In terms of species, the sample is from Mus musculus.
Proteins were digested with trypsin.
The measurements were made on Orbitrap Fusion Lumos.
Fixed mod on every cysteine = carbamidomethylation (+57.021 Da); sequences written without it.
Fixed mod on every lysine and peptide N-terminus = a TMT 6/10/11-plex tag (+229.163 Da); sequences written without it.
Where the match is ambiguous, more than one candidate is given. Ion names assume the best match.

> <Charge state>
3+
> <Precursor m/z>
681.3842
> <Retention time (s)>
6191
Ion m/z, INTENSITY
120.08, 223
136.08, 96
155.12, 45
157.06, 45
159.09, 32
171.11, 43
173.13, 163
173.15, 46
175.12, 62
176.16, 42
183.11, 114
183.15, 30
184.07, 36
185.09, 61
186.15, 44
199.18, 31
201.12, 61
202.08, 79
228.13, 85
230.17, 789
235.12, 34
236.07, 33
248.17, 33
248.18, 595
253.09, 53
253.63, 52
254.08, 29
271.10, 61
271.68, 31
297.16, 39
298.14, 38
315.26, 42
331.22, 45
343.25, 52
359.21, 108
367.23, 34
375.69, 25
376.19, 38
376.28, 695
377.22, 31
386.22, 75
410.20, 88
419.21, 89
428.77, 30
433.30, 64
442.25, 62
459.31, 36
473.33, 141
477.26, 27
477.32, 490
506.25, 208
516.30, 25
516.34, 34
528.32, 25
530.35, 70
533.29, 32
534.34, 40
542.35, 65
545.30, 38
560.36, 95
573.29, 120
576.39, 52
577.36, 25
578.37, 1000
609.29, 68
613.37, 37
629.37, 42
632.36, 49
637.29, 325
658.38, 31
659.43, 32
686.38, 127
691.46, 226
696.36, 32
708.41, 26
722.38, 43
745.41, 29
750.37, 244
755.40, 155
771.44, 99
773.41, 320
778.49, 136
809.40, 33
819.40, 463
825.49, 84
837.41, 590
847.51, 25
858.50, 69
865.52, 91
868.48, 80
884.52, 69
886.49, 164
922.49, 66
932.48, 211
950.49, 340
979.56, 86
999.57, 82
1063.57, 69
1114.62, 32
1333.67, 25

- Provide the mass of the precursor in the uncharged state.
  Taking the proton mass 1.00728 off the m/z and then multiplying by 3 gives 2041.131 Da.

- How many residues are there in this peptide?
  Its length is 14 residues.

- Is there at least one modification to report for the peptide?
  Yes, list oxidation on M2.

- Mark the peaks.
  376.28 y1 +K, 477.32 y2 +T, 578.37 y3 +T, 691.46 y4 +I, 778.49 y5 +S, 865.52 y6 +S, 979.56 y7 +N, 359.21 b1 +E, 506.25 b2 +M[Oxidation], 637.29 b3 +M, 750.37 b4 +L, 837.41 b5 +S, 950.49 b6 +I, 1063.57 b7 +I, 459.31 y2-H2O, 560.36 y3-H2O, 847.51 y6-H2O, 442.25 b2-CH4SO, 573.29 b3-CH4SO, 686.38 b4-CH4SO, 773.41 b5-CH4SO, 819.40 b5-H2O, 886.49 b6-CH4SO, 932.48 b6-H2O, 999.57 b7-CH4SO, 1333.67 b10-H2O, 331.22 a1, 609.29 a3, 722.38 a4, 922.49 a6, 173.13 int LS-CO, 183.11 int LS-H2O, 184.07 int NS-H2O, 201.12 int LS, 202.08 int NS, 228.13 int IN, 230.17 cleaved tag

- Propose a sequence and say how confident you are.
  * EM[Oxidation]MLSIINSSITTK, very high

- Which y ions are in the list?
  y1, y2, y3, y4, y5, y6 and y7.